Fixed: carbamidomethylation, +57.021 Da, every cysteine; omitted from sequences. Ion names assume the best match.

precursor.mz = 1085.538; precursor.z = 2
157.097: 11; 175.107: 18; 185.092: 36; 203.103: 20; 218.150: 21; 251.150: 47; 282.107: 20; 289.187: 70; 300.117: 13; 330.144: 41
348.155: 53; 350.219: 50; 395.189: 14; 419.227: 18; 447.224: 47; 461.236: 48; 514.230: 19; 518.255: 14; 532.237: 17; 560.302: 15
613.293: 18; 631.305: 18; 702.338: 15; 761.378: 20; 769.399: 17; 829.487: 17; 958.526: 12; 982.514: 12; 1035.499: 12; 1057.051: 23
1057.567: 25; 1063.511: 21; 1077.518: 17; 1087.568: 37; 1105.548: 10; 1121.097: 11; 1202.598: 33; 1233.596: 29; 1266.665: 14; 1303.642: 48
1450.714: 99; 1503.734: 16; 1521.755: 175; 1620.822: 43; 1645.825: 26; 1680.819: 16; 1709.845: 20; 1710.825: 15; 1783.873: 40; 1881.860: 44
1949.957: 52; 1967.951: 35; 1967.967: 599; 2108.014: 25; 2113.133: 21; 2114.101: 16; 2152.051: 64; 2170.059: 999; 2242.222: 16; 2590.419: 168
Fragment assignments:
218.150	y2
289.187	y3
461.236	y5
560.302	y6
829.487	y8
958.526	y9
1087.568	y10
1202.598	y11
1303.642	y12
1450.714	y13
1521.755	y14
761.378	y14^2+
1620.822	y15
1783.873	y16
1967.967	y18
203.103	b2
1709.845	b15
1881.860	b17
1503.734	y14-H2O
1949.957	y18-H2O
185.092	b2-H2O
532.237	b5-H2O
631.305	b6-H2O
702.338	b7-H2O
175.107	a2
2170.059	prec
157.097	internal-VG
330.144	internal-PSY-H2O
348.155	internal-PSY
419.227	internal-VAFT
447.224	internal-PSYV
Top candidate: TTPSYVAFTDEERLVGDAAK
Match confidence: very strong, 99%
Alternative assignments: none in contention
Mods: none | Theoretical neutral mass: 2169.0590 Da | Explained intensity: 77% | Bonds covered: 14 of 19

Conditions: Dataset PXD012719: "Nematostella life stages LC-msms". Taxon: Nematostella vectensis. The protease used was trypsin. For these measurements the instrument was Q Exactive. Fragments with a clear isotope pattern were recalculated as singly charged ions.